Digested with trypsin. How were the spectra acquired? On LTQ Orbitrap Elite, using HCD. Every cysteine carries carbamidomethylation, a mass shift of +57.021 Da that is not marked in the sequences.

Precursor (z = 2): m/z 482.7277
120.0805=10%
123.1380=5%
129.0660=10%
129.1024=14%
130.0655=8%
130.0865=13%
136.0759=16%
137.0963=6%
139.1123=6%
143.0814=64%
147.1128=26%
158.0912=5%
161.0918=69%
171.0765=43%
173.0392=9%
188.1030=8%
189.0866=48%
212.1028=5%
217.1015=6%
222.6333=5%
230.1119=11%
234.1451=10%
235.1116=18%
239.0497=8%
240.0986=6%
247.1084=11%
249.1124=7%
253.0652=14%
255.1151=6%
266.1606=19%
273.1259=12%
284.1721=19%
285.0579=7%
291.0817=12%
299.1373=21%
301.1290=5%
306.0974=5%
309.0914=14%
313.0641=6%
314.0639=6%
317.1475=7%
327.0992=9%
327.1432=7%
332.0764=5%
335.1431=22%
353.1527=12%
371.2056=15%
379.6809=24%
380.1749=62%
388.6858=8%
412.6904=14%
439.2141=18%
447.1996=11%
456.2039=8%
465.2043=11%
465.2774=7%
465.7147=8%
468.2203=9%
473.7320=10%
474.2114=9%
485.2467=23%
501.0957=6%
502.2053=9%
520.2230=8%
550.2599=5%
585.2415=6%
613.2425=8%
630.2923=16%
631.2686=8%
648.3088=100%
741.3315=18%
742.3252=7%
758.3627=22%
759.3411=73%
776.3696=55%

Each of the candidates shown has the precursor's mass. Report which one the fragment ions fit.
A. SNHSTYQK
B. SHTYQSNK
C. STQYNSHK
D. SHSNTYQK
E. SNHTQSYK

(C)
Ion matches (b and y): 2 for A, 2 for B, 10 for C, 2 for D and 2 for E.

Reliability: 99%
Identified fragments:
- y1, 147.1128
- y2, 284.1721
- y3, 371.2056
- y4, 485.2467
- y5, 648.3088
- y6, 776.3696
- y6++, 388.6858
- y7++, 439.2141
- b2, 189.0866
- b3, 317.1475
- y1-H2O, 129.1024
- y1-NH3, 130.0865
- y2-H2O, 266.1606
- y4-NH3, 468.2203
- y5-H2O, 630.2923
- y6-H2O, 758.3627
- y6-NH3, 759.3411
- y6-H2O++, 379.6809
- y6-NH3++, 380.1749
- b2-H2O, 171.0765
- b3-H2O, 299.1373
- a2, 161.0918
- prec-NH3++, 474.2114
- internal-TQ-H2O, 212.1028
- internal-TQ, 230.1119
- internal-YNSH, 502.2053
- immonium Y, 136.0759